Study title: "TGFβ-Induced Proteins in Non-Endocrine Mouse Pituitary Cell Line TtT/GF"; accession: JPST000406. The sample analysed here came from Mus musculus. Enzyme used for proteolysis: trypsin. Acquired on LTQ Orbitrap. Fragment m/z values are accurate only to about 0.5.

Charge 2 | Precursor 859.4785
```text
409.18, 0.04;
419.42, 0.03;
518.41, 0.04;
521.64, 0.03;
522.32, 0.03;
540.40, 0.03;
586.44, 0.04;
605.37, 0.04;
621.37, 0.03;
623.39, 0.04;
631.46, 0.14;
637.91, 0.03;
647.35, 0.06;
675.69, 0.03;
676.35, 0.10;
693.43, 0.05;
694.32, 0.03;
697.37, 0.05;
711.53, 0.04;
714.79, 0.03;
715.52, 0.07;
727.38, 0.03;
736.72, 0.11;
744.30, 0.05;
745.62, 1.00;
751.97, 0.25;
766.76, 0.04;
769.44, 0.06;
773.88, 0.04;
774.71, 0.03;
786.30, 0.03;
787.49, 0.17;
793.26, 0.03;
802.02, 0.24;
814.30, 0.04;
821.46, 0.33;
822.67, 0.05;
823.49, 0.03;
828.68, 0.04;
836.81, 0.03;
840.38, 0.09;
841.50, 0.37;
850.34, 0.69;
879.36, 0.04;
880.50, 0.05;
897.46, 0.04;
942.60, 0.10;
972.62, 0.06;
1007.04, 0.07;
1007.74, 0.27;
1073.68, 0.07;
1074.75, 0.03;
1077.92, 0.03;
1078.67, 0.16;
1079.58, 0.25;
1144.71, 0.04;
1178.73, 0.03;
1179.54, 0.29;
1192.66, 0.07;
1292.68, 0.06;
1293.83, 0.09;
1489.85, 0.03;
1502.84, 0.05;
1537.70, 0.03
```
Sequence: QSPLITAWPEELISK[+6.0201] [strong, 90%]
Monoisotopic mass: 1716.9394 Da
Error: +1.8 ppm
Bond coverage: 6 of 14
Protein match: GDH/6PGL endoplasmic bifunctional protein (H6pd, Q8CFX1)
Position in protein: 550-564
Observed mass: 1716.942 Da
Residues the ladder does not order: Q1-S2, P3-L4, P9-K15
Assigned peaks: b4-NH3 (409.18) | b5-NH3 (522.32) | b6-NH3 (623.39) | b7-H2O (693.43) | b7 (711.53) | y13 2+ (751.97) | y7 (821.46) | precursor-H2O 2+ (850.34) | b8-H2O (879.36) | b8-NH3 (880.50) | b8 (897.46) | y8 (1007.74) | y9 (1078.67) | y10 (1179.54) | y11 (1292.68) | y13 (1502.84)